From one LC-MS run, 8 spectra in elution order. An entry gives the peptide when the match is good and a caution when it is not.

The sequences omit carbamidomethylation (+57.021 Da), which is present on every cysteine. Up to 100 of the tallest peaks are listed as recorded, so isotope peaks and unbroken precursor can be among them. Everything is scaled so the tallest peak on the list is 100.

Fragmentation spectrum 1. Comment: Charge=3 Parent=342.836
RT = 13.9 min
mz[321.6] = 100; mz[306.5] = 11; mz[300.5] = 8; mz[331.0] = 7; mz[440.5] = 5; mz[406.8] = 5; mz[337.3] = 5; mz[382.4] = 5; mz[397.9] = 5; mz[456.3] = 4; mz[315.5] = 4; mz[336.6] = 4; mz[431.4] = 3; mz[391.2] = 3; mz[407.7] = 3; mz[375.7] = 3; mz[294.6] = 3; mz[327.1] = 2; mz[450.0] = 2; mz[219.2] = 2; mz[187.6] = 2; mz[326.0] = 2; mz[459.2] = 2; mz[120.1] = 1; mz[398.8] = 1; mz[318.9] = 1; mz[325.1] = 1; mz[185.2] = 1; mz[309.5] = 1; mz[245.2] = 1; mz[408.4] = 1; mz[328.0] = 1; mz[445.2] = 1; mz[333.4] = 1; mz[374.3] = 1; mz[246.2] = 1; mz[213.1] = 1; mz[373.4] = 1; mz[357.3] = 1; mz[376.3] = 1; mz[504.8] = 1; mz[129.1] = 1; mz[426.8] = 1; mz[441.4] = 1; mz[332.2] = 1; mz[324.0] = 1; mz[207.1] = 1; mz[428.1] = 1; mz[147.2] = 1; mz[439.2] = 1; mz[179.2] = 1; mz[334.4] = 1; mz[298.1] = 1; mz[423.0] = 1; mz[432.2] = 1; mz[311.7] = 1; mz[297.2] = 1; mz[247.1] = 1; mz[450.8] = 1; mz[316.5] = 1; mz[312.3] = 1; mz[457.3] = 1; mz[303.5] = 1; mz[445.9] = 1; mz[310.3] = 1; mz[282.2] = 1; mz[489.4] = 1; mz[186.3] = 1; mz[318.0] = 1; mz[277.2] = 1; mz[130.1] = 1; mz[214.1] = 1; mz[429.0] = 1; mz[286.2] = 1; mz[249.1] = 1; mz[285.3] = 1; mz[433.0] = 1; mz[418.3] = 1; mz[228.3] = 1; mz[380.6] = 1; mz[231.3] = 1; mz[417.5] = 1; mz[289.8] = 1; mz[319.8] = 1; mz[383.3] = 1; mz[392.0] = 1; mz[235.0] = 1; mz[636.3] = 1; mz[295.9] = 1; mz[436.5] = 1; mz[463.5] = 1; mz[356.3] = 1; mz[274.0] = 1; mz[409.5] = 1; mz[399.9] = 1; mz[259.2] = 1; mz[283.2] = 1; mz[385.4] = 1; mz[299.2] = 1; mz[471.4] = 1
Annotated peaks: 375.7 -> y6^2+, 327.1 -> b5^2+
Candidate sequences:
#1 M(ox)ENFDKVK: 90%
Monoisotopic mass: 1025.4852 Da
Protein: Acyl carrier protein (acpP, A6QGD2)
Location: 1-8
Measured neutral mass: 1025.486 Da
Order taken from the database: M1-E2, N3-D5, K6-K8

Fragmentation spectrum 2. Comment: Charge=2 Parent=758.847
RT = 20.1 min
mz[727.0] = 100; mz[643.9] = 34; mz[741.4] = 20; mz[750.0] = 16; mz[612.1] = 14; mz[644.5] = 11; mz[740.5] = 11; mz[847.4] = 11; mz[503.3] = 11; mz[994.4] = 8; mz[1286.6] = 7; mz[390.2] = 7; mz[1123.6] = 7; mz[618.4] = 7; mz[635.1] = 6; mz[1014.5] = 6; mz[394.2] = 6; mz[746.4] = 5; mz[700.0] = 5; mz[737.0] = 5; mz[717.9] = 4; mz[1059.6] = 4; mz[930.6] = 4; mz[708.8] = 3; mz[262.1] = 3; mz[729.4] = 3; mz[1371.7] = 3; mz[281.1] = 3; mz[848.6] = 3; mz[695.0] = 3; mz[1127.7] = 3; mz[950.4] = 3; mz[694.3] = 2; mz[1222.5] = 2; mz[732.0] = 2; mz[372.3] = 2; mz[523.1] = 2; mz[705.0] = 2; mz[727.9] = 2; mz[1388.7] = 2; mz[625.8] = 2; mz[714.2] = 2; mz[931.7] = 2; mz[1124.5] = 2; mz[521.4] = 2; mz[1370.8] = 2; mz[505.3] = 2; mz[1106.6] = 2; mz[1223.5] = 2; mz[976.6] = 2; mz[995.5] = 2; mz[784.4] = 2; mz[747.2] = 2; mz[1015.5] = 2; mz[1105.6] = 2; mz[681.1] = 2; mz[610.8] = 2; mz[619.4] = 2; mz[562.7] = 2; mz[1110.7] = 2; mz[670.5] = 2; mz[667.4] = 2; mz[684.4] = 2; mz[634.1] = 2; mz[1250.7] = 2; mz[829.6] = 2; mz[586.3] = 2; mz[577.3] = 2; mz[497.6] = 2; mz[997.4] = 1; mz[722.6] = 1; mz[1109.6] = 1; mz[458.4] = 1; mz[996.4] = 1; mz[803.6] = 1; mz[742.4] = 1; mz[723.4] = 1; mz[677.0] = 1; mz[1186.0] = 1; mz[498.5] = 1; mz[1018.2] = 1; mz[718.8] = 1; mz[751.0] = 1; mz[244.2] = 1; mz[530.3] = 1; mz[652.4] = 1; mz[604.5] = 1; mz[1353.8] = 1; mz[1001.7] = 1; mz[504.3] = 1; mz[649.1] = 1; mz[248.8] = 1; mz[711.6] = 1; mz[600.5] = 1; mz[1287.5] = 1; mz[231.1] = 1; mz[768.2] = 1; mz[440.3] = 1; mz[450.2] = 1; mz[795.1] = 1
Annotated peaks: 643.9 -> y10^2+, 750.0 -> prec-H2O^2+, 847.4 -> y7, 503.3 -> y4, 994.4 -> y8, 1286.6 -> y10, 390.2 -> y3, 1123.6 -> y9, 618.4 -> y5, 1014.5 -> b8, 394.2 -> b3, 746.4 -> y6, 262.1 -> y2, 729.4 -> y6-NH3, 848.6 -> y7 13C, 372.3 -> y3-H2O, 523.1 -> b4, 1124.5 -> y9 13C, 995.5 -> y8 13C, 1015.5 -> b8 13C, 619.4 -> y5 13C, 504.3 -> y4 13C, 1287.5 -> y10 13C
Candidate sequences:
#1 TEYEM(ox)TQDLKDK: 99%
Monoisotopic mass: 1515.6763 Da
Protein: CTP synthase (pyrG, A6QIX1)
Location: 213-224
Measured neutral mass: 1515.679 Da
Order taken from the database: T1-E2, D11-K12

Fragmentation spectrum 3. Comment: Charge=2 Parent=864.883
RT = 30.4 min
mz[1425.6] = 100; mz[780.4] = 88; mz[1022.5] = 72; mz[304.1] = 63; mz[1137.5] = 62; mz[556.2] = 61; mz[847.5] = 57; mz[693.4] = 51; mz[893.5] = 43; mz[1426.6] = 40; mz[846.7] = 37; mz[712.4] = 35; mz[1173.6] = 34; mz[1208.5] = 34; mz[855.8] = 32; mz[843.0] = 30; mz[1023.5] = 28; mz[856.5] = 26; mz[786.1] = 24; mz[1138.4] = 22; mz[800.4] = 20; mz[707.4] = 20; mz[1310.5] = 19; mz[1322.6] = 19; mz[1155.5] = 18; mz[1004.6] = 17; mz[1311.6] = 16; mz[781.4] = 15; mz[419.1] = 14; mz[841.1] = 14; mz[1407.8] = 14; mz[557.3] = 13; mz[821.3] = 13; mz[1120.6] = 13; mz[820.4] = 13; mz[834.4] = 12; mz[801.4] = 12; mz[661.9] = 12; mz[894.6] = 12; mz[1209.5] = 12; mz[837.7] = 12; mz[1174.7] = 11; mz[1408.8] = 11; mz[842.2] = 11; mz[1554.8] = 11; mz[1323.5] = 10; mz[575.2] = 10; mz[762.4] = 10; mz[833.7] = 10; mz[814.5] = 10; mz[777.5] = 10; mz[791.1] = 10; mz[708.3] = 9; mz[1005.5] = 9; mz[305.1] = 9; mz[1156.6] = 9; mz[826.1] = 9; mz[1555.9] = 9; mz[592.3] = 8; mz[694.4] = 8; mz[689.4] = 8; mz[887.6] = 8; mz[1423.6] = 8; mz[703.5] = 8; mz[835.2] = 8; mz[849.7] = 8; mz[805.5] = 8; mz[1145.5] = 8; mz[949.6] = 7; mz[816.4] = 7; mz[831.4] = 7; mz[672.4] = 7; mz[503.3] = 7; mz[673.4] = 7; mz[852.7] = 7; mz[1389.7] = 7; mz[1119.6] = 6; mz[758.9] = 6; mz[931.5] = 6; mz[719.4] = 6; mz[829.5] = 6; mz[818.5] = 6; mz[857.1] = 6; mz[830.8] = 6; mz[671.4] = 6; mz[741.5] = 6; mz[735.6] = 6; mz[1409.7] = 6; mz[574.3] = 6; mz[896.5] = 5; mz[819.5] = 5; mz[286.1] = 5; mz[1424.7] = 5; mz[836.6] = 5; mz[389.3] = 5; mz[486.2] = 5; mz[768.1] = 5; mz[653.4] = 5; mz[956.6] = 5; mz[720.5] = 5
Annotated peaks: 1425.6 -> b13, 780.4 -> y6, 1022.5 -> y8, 304.1 -> y2, 1137.5 -> y9, 556.2 -> y4, 693.4 -> y5, 893.5 -> y7, 1426.6 -> b13 13C, 712.4 -> y12^2+, 1173.6 -> b11, 1208.5 -> y10, 855.8 -> prec-H2O^2+, 1023.5 -> y8 13C, 786.1 -> y13^2+, 1138.4 -> y9 13C, 707.4 -> b7, 1310.5 -> b12, 1322.6 -> y11, 1155.5 -> b11-H2O, 1004.6 -> y8-H2O, 1311.6 -> b12 13C, 781.4 -> y6 13C, 557.3 -> y4 13C, 1120.6 -> y9-NH3, 661.9 -> y11^2+, 894.6 -> y7 13C, 1209.5 -> y10 13C, 1174.7 -> b11 13C, 1554.8 -> b14, 1323.5 -> y11 13C, 762.4 -> y6-H2O, 814.5 -> y14^2+, 708.3 -> b7 13C, 1005.5 -> y8-H2O 13C, 1156.6 -> b11-H2O 13C, 1555.9 -> b14 13C, 592.3 -> b6, 694.4 -> y5 13C, 689.4 -> b7-H2O, 1423.6 -> y12, 949.6 -> b9, 503.3 -> b5-H2O, 1119.6 -> y9-H2O, 931.5 -> b9-H2O, 818.5 -> b8-H2O, 574.3 -> b6-H2O, 286.1 -> y2-H2O, 1424.7 -> y12 13C, 389.3 -> b4-H2O
Candidate sequences:
#1 TGFTNADELSHHDER: 99%
Monoisotopic mass: 1727.7499 Da
Protein: Amidohydrolase family protein (NWMN_2479, A0A0H3KJ04)
Location: 43-57
Measured neutral mass: 1727.751 Da
Order taken from the database: none

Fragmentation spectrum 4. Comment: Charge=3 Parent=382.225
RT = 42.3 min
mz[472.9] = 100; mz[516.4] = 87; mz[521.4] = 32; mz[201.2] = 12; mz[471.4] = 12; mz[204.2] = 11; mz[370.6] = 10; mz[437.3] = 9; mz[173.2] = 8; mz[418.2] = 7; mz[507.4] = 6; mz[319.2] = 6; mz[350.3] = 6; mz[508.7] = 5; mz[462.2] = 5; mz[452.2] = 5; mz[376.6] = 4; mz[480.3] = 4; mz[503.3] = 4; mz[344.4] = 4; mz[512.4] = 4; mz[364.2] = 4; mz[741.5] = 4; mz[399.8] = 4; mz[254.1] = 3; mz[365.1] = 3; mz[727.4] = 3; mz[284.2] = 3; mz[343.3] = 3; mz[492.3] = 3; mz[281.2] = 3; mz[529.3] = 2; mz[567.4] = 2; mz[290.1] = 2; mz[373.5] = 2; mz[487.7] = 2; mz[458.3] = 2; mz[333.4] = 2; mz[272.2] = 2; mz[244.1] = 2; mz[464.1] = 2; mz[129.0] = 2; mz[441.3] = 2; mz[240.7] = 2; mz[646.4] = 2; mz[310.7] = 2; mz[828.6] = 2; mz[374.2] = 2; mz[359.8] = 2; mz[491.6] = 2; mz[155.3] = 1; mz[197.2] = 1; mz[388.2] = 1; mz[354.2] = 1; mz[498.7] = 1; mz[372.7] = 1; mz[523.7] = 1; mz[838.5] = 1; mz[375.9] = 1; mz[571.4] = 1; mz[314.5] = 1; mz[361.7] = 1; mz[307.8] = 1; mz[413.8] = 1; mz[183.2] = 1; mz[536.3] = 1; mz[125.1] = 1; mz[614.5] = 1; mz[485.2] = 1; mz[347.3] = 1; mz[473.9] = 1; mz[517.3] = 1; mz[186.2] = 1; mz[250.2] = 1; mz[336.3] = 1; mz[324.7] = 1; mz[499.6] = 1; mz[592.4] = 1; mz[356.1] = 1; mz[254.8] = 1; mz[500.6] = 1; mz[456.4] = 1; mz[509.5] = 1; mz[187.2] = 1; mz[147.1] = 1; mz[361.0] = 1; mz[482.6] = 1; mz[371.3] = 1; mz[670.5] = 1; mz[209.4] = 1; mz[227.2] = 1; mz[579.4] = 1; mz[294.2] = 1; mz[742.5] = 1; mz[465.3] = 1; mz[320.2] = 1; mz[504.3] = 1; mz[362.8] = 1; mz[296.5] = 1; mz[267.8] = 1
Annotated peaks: 472.9 -> y9^2+, 516.4 -> y10^2+, 201.2 -> b2, 471.4 -> b9^2+, 204.2 -> y2, 437.3 -> y8^2+, 173.2 -> a2, 418.2 -> y4, 319.2 -> y3, 364.2 -> b7^2+, 254.1 -> b3-H2O, 727.4 -> b7, 272.2 -> b3
Candidate sequences:
#1 LSAVKDIVDGK: 99%
Monoisotopic mass: 1143.6499 Da
Protein: Amidophosphoribosyltransferase (purF, P65831)
Location: 340-350
Measured neutral mass: 1143.653 Da
Order taken from the database: V4-I7, G10-K11

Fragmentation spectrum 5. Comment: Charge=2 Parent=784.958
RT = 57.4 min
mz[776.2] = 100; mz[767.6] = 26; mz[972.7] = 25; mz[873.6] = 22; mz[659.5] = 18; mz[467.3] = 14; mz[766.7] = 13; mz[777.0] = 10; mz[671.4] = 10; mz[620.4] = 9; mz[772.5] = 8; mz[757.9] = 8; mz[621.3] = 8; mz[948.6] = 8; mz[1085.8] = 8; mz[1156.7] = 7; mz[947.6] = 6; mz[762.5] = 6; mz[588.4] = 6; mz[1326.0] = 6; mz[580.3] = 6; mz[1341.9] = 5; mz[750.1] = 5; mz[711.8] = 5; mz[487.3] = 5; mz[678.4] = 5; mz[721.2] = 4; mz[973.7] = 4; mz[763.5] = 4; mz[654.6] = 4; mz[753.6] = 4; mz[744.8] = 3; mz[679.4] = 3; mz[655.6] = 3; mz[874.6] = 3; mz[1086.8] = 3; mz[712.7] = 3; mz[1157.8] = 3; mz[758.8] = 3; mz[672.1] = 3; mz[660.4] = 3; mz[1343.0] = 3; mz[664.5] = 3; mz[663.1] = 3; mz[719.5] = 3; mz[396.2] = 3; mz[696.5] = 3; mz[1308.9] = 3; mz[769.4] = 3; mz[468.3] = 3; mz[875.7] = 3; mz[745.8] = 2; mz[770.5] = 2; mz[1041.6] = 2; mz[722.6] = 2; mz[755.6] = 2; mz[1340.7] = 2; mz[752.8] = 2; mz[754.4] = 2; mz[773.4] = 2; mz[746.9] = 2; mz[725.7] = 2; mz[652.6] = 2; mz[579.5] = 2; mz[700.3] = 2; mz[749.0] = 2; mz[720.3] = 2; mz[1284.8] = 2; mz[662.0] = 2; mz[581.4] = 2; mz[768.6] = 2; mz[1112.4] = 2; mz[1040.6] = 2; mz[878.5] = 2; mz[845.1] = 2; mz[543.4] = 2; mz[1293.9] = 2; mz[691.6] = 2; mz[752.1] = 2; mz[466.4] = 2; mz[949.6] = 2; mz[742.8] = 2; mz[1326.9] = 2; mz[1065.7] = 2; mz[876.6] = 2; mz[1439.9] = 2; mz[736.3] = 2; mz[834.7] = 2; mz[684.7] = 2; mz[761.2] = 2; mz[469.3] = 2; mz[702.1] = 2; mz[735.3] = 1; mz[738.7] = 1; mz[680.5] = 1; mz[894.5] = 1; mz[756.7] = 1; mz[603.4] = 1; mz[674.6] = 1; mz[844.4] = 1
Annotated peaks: 776.2 -> prec-H2O^2+, 972.7 -> y9, 873.6 -> y8, 659.5 -> y6, 467.3 -> b5-NH3, 671.4 -> y13^2+, 772.5 -> y7, 1085.8 -> y10, 1156.7 -> y11, 588.4 -> y5, 1326.0 -> b13, 580.3 -> b6-NH3, 1341.9 -> y13, 487.3 -> y4, 973.7 -> y9 13C, 874.6 -> y8 13C, 1086.8 -> y10 13C, 1157.8 -> y11 13C, 660.4 -> y6 13C, 1343.0 -> y13 13C, 396.2 -> b4-NH3, 696.5 -> b7, 1308.9 -> b13-NH3, 468.3 -> b5-NH3 13C, 755.6 -> y7-NH3, 773.4 -> y7 13C, 579.5 -> b6-H2O, 581.4 -> b6-NH3 13C, 1326.9 -> b13 13C, 756.7 -> y7-NH3 13C
Candidate sequences:
#1 QVGQAIVTIATSRPK: 99%
Monoisotopic mass: 1567.9046 Da
Protein: UPF0340 protein NWMN_2018 (NWMN_2018, A6QIV8)
Location: 150-164
Measured neutral mass: 1567.901 Da
Order taken from the database: Q1-V2, G3-Q4, S12-R13, P14-K15

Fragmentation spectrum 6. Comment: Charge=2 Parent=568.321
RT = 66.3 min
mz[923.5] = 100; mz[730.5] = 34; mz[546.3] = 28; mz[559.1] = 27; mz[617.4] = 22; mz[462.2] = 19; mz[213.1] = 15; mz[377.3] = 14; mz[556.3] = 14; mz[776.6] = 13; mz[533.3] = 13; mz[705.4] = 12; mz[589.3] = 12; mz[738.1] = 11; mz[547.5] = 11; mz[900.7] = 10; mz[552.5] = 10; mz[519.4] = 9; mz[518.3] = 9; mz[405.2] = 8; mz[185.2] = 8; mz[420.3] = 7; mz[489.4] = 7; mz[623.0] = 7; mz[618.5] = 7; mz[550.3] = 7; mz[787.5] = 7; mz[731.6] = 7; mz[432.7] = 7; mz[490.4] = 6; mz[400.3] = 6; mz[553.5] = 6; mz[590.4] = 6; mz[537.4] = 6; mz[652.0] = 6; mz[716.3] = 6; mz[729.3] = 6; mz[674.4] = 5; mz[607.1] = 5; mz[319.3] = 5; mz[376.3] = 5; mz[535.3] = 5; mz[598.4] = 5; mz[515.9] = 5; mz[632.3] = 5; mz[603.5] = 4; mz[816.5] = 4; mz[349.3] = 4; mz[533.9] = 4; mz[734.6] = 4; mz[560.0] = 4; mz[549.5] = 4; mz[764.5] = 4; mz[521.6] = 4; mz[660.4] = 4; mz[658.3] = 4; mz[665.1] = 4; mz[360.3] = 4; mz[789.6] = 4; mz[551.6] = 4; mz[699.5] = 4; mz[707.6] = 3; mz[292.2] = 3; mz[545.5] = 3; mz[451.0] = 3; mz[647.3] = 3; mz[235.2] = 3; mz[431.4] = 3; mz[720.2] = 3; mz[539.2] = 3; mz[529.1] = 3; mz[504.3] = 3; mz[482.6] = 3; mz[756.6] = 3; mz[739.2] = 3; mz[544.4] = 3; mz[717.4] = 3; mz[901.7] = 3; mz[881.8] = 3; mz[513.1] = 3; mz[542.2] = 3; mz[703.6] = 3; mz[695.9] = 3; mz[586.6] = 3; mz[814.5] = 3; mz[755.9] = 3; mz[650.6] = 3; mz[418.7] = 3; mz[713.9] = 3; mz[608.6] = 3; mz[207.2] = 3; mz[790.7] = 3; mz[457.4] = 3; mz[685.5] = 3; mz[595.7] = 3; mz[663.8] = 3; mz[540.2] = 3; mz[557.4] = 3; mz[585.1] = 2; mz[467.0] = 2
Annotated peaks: 923.5 -> y9, 546.3 -> b5, 559.1 -> prec-H2O^2+, 617.4 -> b6, 462.2 -> y9^2+, 213.1 -> b2, 776.6 -> y8, 705.4 -> y7, 547.5 -> b5 13C, 519.4 -> y5, 518.3 -> a5, 420.3 -> y4, 618.5 -> b6 13C, 787.5 -> b8, 349.3 -> y3, 360.3 -> b3, 431.4 -> b4
Candidate sequences:
#1 IVFADAVATTK: 99%
Monoisotopic mass: 1134.6285 Da
Measured neutral mass: 1134.627 Da
Order taken from the database: I1-V2, T9-K11

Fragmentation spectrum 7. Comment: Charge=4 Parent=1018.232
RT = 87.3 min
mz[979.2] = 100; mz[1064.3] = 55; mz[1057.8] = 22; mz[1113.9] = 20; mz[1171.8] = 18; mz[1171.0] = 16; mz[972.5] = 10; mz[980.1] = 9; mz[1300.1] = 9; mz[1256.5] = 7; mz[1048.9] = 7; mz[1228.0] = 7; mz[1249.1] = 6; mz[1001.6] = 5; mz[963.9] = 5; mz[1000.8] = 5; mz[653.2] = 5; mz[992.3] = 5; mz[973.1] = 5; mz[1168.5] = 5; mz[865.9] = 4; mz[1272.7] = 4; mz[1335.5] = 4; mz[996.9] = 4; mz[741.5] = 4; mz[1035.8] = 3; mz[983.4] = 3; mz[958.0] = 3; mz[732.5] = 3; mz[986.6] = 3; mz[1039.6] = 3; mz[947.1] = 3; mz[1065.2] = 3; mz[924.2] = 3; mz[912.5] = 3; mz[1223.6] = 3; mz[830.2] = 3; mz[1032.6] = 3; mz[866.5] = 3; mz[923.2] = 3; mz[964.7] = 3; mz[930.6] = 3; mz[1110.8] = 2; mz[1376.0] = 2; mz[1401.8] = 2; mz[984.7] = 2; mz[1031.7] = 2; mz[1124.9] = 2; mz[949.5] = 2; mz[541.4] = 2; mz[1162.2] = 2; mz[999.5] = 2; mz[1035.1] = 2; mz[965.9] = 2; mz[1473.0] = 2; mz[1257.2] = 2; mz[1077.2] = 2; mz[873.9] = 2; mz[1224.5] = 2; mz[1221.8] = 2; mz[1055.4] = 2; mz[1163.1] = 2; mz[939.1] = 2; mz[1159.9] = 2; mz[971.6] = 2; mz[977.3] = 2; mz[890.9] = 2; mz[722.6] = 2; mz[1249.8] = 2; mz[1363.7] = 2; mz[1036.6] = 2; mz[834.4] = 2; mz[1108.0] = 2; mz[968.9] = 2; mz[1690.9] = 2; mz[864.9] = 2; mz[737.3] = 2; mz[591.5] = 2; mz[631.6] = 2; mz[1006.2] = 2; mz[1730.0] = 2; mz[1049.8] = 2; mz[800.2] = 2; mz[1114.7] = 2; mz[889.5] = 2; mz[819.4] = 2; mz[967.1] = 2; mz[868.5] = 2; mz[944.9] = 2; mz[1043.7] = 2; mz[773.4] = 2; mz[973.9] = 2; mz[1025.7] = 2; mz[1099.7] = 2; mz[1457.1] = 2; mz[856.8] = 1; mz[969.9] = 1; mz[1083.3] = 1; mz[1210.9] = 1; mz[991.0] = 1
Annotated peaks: 979.2 -> y19^2+, 1064.3 -> y21^2+, 1057.8 -> b19^2+, 1113.9 -> y22^2+ or y33^3+, 1171.0 -> y23^2+ or b21^2+, 972.5 -> b17^2+, 1272.7 -> b10, 732.5 -> b5, 1401.8 -> b11
Candidate sequences:
#1 YYNKYPTTQIEASGLDVGLPEGQM(ox)GNSEVGHMNIGAGR: 65%
#2 YYNKYPTTQIEASGLDVGLPEGQMGNSEVGHM(ox)NIGAGR: 35%
Protein: 2,3-bisphosphoglycerate-independent phosphoglycerate mutase (gpmI, P64269)
Location: 36-73
Measured neutral mass: 4068.899 Da

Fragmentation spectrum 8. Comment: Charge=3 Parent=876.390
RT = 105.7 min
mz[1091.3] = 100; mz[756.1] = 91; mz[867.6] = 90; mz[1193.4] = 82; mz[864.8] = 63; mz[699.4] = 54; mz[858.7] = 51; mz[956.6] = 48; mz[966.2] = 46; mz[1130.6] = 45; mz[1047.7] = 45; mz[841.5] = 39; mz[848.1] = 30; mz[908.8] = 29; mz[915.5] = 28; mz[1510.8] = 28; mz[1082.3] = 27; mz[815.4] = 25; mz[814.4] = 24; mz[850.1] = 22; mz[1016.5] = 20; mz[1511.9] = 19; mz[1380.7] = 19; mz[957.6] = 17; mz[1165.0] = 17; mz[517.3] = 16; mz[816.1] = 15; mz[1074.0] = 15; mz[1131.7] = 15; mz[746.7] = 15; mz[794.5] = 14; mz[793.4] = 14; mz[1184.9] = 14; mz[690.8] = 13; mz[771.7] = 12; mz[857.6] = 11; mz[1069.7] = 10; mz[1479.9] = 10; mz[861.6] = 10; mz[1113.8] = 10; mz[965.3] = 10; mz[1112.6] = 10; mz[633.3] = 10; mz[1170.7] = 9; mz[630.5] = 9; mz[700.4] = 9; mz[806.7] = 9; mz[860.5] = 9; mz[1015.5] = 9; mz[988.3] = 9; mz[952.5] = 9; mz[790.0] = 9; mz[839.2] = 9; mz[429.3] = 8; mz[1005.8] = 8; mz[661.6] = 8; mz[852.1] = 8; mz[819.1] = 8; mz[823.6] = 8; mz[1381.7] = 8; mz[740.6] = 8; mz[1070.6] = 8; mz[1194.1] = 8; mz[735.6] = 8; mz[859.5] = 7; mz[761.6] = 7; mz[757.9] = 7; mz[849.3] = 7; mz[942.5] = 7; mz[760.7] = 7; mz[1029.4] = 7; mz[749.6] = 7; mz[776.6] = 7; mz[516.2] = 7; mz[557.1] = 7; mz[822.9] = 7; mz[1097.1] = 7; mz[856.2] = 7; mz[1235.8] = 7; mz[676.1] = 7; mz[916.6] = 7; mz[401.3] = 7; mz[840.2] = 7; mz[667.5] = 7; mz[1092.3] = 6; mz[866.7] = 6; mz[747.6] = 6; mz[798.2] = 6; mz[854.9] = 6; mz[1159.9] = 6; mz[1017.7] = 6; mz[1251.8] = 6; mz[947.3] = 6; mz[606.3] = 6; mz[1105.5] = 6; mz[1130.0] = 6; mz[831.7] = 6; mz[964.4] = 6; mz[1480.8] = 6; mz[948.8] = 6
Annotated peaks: 1091.3 -> y17^2+, 1193.4 -> y19^2+, 699.4 -> y5, 966.2 -> y15^2+, 1130.6 -> y9, 1047.7 -> y16^2+, 848.1 -> b14-H2O^2+, 908.8 -> y14^2+, 915.5 -> y7, 815.4 -> y13^2+, 814.4 -> y6, 1016.5 -> y8, 1380.7 -> b11-H2O, 1131.7 -> y9 13C, 794.5 -> b7-H2O, 965.3 -> b16^2+, 1112.6 -> y9-H2O, 700.4 -> y5 13C, 806.7 -> b13^2+ or y13-H2O^2+, 429.3 -> b4-H2O, 757.9 -> y12^2+, 516.2 -> b5-H2O, 916.6 -> y7 13C, 1017.7 -> y8 13C
Candidate sequences:
#1 ELGFSYDWDREVNTTDPEYYK: 99%
Monoisotopic mass: 2626.1500 Da
Protein: Leucine--tRNA ligase (leuS, A6QHU1)
Location: 114-134
Measured neutral mass: 2626.148 Da
Order taken from the database: E1-L2, G3-F4, R10-V12, P17-K21

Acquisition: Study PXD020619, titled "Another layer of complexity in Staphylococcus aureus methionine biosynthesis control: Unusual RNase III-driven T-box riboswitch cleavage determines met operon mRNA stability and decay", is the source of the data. Sampled organism(s): Staphylococcus aureus subsp. aureus str. Newman. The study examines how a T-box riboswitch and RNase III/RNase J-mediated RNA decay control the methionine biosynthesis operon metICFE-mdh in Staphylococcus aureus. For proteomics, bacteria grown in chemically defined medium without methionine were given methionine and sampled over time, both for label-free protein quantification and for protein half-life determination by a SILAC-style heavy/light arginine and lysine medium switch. Sample conditions: strain: Newman; material: cells; medium: chemically defined medium without methionine; treatment: methionine addition after methionine deprivation; dose: 10 mM methionine; time: 60 min after methionine addition; method: Orbitrap Elite, label-free. Digestion of the proteins employed trypsin. Ions fragmented via CID. Expect fragment mass errors of up to 0.5 m/z.